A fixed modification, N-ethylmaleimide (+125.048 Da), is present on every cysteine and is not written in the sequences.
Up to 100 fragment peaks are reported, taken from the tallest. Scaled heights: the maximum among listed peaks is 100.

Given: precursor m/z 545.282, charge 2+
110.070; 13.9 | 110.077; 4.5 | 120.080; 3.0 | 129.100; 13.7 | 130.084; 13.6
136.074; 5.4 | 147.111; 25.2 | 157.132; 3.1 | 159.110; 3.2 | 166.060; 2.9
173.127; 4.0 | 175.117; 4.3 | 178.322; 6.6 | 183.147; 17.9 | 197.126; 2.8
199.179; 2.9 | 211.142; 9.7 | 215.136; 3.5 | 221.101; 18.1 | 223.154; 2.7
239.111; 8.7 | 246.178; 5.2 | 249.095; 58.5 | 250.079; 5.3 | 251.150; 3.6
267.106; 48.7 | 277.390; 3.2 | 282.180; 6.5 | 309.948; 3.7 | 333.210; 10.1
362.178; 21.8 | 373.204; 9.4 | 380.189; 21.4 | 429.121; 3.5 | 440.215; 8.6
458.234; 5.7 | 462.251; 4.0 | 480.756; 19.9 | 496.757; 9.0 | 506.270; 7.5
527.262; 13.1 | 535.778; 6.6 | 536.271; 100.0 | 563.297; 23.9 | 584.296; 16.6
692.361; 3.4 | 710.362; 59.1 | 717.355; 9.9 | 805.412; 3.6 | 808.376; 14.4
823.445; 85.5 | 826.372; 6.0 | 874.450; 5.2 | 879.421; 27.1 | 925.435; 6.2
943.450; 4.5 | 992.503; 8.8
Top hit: EHLFTESVK
Chance of being right: 99%
Also possible: n/a
Calculated mass: 1088.5502 Da
Share of listed intensity explained: 67%
Observed mass: 1088.549 Da
Order taken from the database: none
Fragment ions: 110.07 [Imm-H] | 120.08 [Imm-F] | 129.10 [y(1)-18] | 130.08 [y(1)-17] | 147.11 [y(1)] | 239.11 [a(2)] | 246.18 [y(2)] | 249.10 [b(2)-18] | 267.11 [b(2)] | 333.21 [y(3)] | 362.18 [b(3)-18] | 380.19 [b(3)] | 462.25 [y(4)] | 480.76 [y(8)^2] | 536.27 [precursor-18^2] | 563.30 [y(5)] | 710.36 [y(6)] | 823.45 [y(7)] | 826.37 [b(7)-18] | 925.44 [b(8)-18] | 943.45 [b(8)]

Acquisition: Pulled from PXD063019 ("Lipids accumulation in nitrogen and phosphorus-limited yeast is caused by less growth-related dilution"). Species in the dataset: Yarrowia lipolytica and Rhodotorula toruloides. Sample conditions: strain: IFO0880; material: cells; method: label-free data-dependent acquisition, Orbitrap Fusion Lumos. The digest was prepared with trypsin. The technique used to fragment the peptides was HCD.